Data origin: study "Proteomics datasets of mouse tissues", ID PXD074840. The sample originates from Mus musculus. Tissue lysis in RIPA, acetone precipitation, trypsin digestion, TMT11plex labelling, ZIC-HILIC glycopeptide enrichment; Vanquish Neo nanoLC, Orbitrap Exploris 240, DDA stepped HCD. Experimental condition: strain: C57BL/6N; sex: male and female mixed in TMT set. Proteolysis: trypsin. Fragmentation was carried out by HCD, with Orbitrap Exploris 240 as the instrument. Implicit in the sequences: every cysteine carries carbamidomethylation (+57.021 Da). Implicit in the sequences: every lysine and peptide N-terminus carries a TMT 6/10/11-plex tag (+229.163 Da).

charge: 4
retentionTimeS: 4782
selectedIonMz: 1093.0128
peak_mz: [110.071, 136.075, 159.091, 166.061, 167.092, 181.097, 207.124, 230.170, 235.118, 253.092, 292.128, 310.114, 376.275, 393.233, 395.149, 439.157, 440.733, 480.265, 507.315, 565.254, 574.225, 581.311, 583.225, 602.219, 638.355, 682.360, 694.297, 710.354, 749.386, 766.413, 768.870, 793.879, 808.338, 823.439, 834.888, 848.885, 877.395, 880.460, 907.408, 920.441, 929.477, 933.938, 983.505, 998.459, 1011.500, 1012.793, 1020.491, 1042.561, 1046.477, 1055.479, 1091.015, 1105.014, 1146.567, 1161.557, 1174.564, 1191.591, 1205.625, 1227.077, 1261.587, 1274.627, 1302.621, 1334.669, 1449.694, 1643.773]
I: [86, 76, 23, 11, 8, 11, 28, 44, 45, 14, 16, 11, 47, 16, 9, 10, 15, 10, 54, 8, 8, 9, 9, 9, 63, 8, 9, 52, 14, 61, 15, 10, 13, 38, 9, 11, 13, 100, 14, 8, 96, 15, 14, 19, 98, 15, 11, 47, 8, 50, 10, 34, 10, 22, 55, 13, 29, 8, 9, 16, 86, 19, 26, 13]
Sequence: YSTELGMYQPHCGLENVLMSWGHDEYLYQMMK (confidence 99%)
Elemental formula: C189[13C]8H292N44[15N]2O56S5; Calculated mass: 4368.0228 Da; Explained intensity: 91%; Protein: Inositol oxygenase (Miox, Q9QXN5); Species: Mus musculus; Precursor neutral mass: 4368.022 Da; Stretches of unproven order: P10-H11, S20-W21
Assignments:
110.071: imm(H)
136.075: imm(Y)
159.091: imm(W)
207.124: int(PH-CO)
230.170: whole tag
235.118: int(PH)
253.092: int(HD)
292.128: int(YQ)
310.114: int(GHD)
376.275: y1
393.233: b1
395.149: int(PHC)
439.157: int(GHDE)
480.265: b2
507.315: y2
565.254: int(PHCGL)
581.311: b3
638.355: y3
682.360: a4
694.297: int(PHCGLE)
710.354: b4
749.386: y4-NH3
766.413: y4
768.870: b11²⁺
793.879: y10²⁺
823.439: b5
848.885: b12²⁺
877.395: b13²⁺
880.460: b6
929.477: y5
933.938: b14²⁺
983.505: a7
998.459: b15²⁺
1011.500: b7
1042.561: y6
1046.477: b16-H2O²⁺
1055.479: b16²⁺
1105.014: b17²⁺
1146.567: a8
1161.557: b18²⁺
1174.564: b8
1205.625: y7
1227.077: b19²⁺
1261.587: b20-H2O²⁺
1274.627: a9
1302.621: b9
1334.669: y8
1449.694: y9
1643.773: y11